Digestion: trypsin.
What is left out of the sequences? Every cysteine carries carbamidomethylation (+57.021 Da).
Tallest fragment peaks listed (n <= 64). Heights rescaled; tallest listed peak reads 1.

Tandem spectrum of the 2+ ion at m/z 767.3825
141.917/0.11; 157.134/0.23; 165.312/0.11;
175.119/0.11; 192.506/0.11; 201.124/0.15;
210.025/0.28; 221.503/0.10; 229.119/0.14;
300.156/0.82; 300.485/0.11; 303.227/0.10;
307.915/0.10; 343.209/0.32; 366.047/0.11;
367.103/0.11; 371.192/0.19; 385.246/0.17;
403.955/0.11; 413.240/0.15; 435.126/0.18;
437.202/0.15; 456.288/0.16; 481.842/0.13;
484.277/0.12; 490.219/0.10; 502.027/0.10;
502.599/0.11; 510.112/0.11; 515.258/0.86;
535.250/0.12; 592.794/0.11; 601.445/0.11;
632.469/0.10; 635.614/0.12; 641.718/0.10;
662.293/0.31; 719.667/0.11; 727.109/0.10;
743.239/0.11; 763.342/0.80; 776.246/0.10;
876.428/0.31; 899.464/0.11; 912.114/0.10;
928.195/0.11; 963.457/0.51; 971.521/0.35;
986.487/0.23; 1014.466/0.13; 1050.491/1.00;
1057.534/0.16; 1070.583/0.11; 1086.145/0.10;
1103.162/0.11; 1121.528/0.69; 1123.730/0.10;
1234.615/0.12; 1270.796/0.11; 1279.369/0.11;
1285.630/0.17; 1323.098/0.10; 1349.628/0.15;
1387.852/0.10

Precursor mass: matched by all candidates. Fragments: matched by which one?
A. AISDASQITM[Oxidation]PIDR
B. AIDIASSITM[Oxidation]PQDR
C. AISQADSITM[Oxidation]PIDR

Answer: B
Match counts for b and y ions: 2 for A, 13 for B and 2 for C.

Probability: 0.99
Assignments: 157.134 is a2, 175.119 is y1, 201.124 is internal SI, 229.119 is internal ID, 300.156 is b3, 385.246 is a4, 413.240 is b4, 484.277 is b5, 515.258 is y4, 662.293 is y5, 763.342 is y6, 876.428 is y7, 899.464 is y8-CH4SO, 963.457 is y8, 986.487 is y9-CH4SO, 1050.491 is y9, 1057.534 is y10-CH4SO, 1121.528 is y10, 1234.615 is y11, 1349.628 is y12